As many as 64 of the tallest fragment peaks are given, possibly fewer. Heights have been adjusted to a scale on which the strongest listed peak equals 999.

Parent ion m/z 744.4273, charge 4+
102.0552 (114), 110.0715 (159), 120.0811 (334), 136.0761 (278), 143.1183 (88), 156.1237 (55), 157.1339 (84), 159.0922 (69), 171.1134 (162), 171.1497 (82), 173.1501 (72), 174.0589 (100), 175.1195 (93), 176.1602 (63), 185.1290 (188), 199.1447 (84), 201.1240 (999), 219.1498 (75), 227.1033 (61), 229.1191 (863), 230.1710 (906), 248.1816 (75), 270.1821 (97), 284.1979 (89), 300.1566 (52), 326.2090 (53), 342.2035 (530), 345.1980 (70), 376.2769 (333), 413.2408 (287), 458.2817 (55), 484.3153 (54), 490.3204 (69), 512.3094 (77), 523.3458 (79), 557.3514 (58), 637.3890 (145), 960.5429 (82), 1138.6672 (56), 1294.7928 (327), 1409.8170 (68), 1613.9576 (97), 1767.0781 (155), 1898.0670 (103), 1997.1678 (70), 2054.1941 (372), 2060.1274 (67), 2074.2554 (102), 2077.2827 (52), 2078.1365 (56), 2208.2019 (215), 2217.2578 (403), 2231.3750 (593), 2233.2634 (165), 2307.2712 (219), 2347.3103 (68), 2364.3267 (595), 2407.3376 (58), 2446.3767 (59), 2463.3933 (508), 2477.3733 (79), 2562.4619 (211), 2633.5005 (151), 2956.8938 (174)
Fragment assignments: y1+ +K(+229.16) 376.2769 | y2+ +F 523.3458 | y3+ +N 637.3890 | y7+ 1294.7928 | y8+ +D 1409.8170 | y9+ +K(+229.16) 1767.0781 | y11+ +TE 1997.1678 | y12+ +G 2054.1941 | y13+ +Y 2217.2578 | y14+ +F 2364.3267 | y15+ +V 2463.3933 | y16+ +V 2562.4619 | y17+ +A 2633.5005 | b2+ +DL 229.1191 | b3+ +L 342.2035 | b4+ +A 413.2408 | b5+ +V 512.3094 | y14-NH3+ 2347.3103 | y15-NH3+ 2446.3767 | a2+ 201.1240 | a5+ 484.3153 | int AV-CO 143.1183 | int LA-CO 157.1339 | int AV 171.1134 | int VV-CO 171.1497 | int LA 185.1290 | int VV 199.1447 | int AVV 270.1821 | int LAV 284.1979 | Imm-E 102.0552 | Imm-F 120.0811 | Imm-Y 136.0761 | tag ion 230.1710
Putative peptide: DLLAVVFYGTEK(+229.16)DK(+229.16)NSVNFK(+229.16)
Conf.: secure, 99%
Runners-up: none close
Formula: C129[13C]12H223N28[15N]3O38 | Bonds covered: 14 of 19 | Organism: Homo sapiens | Neutral mass: 2973.680 Da

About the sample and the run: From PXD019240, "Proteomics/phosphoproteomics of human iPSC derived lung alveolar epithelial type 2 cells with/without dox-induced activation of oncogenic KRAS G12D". Organism: Homo sapiens. Conditions of this sample: strain: iPSC line with NKX2-1 GFP and SFTPC tdTomato reporters; material: iPSC-derived alveolar epithelial type 2 cells; genotype: doxycycline-inducible KRAS G12D in AAVS1; extract: whole proteome; tmt mix: doxycycline vs vehicle. Protein digestion was performed with trypsin. The peptides were measured on Q Exactive HF-X. Where isotope peaks gave a fragment's charge, it was converted to its singly charged m/z.